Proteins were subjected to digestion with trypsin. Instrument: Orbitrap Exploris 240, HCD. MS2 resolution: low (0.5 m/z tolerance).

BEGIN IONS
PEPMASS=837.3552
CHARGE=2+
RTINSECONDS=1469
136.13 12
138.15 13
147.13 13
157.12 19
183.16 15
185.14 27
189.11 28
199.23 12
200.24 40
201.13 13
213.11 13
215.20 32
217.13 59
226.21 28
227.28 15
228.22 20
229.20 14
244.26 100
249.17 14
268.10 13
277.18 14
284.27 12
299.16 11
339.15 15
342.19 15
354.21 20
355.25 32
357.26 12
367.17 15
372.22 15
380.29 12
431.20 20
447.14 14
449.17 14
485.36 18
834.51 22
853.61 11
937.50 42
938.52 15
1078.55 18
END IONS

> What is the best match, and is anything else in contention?
#1 SEMTM(ox)EDFSDIQPK - 0.98

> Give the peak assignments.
[(244.26, "y2"), (217.13, "b2"), (355.25, "y3-17"), (189.11, "a2"), (226.21, "y2-18"), (834.51, "y7"), (354.21, "y3-18"), (431.20, "b4-18"), (1078.55, "y9"), (485.36, "y4"), (372.22, "y3"), (449.17, "b4"), (147.13, "y1"), (199.23, "b2-18")]

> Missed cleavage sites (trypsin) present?
No site was missed.